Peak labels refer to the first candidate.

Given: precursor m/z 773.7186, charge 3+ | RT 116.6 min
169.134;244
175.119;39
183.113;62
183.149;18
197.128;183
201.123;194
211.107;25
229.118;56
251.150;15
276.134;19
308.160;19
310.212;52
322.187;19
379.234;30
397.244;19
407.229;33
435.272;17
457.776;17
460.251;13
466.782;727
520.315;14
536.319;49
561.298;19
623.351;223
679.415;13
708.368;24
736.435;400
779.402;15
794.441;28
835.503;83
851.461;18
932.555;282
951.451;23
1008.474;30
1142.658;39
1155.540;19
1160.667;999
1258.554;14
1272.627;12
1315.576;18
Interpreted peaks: 175.12 y1 +R, 460.25 y4 +GVE, 561.30 y5 +T, 708.37 y6 +F, 779.40 y7 +A, 951.45 y8 +D(+57.02), 1008.47 y9 +G, 1155.54 y10 +F, 1315.58 y11 +C(+57.02), 251.15 b2 +LH, 679.42 b6, 794.44 b7 +D
Candidates, best first:
* LHLTTIDPIC(+57.02)FGD(+57.02)AFTGVER (confidence 35%)
Neutral mass: 2318.134 Da

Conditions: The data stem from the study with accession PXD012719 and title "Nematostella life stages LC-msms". Source organism: Nematostella vectensis. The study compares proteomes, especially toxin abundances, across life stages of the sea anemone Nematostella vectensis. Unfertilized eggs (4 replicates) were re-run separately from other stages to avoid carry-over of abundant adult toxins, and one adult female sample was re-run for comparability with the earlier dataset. Digestion protease: trypsin. Which instrument and fragmentation? Q Exactive and HCD.